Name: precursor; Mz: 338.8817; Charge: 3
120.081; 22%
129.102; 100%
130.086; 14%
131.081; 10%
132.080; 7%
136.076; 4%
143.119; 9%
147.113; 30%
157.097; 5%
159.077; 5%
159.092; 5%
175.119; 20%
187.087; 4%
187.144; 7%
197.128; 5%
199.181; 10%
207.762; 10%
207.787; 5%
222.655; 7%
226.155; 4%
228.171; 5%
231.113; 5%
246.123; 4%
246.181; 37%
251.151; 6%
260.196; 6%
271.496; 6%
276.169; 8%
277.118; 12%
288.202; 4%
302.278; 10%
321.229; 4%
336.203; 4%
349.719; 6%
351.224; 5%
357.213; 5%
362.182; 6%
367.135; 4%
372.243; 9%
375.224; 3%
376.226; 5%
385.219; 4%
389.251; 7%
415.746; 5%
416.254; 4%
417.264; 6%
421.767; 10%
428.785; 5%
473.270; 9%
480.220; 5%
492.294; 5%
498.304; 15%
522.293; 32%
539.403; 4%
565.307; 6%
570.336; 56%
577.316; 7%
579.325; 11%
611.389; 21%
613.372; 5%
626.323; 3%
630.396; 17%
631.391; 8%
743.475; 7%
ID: GTLIIRDVK, 0.99
Modified residues: none
Calculated monoisotopic mass: 1013.6233 Da
Error: -0.1 ppm
Bonds covered: 5 of 8
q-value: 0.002
Protein match: Basement membrane-specific heparan sulfate proteoglycan core protein (HSPG2, P98160)
Order taken from the database: G1-T2, I5-D7
Matched peaks: {"y1-H2O": 129.10, "y1-NH3": 130.09, "a2": 131.08, "y1": 147.11, "b2": 159.08, "y2-H2O": 228.17, "y2": 246.18, "y6++": 372.24, "b7-H2O++": 376.23, "internal IRD": 385.22, "y7++": 428.79, "internal IIRD": 498.30, "y5-NH3": 613.37, "y5": 630.40, "y6": 743.48}

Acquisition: Species sampled: Homo sapiens. The sample: material: sural nerve. Protease for the digest: trypsin. Run on Q Exactive HF, fragmented with HCD.